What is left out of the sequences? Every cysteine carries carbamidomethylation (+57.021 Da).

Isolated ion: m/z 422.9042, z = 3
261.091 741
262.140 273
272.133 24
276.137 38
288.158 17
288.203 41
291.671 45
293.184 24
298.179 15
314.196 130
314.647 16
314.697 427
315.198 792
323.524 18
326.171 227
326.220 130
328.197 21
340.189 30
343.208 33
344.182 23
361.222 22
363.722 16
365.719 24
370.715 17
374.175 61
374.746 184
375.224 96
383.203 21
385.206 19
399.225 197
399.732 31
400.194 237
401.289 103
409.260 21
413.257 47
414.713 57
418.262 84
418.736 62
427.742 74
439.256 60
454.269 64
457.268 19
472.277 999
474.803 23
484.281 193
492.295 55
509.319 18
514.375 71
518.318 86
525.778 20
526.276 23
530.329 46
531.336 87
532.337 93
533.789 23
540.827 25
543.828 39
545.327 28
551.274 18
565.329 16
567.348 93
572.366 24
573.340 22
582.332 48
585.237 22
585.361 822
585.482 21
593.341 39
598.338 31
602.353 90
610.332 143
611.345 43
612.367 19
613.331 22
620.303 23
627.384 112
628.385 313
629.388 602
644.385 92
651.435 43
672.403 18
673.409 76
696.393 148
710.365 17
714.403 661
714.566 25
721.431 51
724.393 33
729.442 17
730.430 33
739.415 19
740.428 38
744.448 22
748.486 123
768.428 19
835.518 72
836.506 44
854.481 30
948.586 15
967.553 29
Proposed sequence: ACSLSPHIILR - very likely
Modifications: only the fixed ones
Error: -0.5 ppm
Assignments:
288.203  y2
326.220  y5++
374.746  y6++
399.225  y10+++
401.289  y3
409.260  y7-H2O++
418.262  y7++
474.803  y8++
509.319  y9-H2O++
514.375  y4
518.318  y9++
598.338  y10++
651.435  y5
748.486  y6
835.518  y7

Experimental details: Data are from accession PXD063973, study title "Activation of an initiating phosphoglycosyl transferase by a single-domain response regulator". Material from Myxococcus xanthus DK 1622 was analysed. Sample conditions: strain: DK1622 background; material: cells. The peptides result from digestion with trypsin. Spectra were recorded on Orbitrap Exploris 480 using HCD fragmentation.